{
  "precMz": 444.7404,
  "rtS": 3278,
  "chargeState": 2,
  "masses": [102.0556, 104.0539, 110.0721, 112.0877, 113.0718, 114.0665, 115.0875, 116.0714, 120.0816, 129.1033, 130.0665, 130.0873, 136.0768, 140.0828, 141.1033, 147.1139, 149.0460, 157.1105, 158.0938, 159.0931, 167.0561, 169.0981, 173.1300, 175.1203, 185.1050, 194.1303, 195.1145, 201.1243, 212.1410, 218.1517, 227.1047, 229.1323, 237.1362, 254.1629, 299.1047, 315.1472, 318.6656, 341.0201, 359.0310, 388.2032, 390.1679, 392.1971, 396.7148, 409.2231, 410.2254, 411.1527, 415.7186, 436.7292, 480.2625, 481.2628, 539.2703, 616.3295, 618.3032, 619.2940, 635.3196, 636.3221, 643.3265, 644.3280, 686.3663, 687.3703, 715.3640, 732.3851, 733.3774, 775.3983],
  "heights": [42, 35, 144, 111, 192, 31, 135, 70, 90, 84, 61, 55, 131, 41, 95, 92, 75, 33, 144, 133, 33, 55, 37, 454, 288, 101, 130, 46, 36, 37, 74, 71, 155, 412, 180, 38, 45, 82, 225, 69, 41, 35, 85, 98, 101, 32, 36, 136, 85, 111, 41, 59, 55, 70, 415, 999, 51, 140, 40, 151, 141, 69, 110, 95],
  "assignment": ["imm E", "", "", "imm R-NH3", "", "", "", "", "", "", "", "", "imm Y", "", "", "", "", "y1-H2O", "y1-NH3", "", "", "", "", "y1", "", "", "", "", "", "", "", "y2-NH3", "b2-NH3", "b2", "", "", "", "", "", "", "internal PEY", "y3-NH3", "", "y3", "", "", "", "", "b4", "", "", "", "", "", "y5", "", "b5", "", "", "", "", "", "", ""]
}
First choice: PRPEYAR (0.85)
Mods: none
Molecular formula: C39H61N13O11
Explained intensity: 30%
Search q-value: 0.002
Protein match: Gephyrin (BmGphn, A0A2Z6BY24)
Position in protein: 544-550
Neutral mass: 887.466 Da
Peptide ends: one end was not made by the enzyme
Residues whose order the peaks leave open: P1-R2, P3-E4

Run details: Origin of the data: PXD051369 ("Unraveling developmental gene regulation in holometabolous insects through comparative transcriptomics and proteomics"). The material is from Bombyx mori. Conditions of this sample: material: whole animal; time: egg, freshly laid (white); stage: egg. Protein digestion was performed with trypsin. The peptide ions were fragmented by HCD; the mass spectrometer was Orbitrap Exploris 480.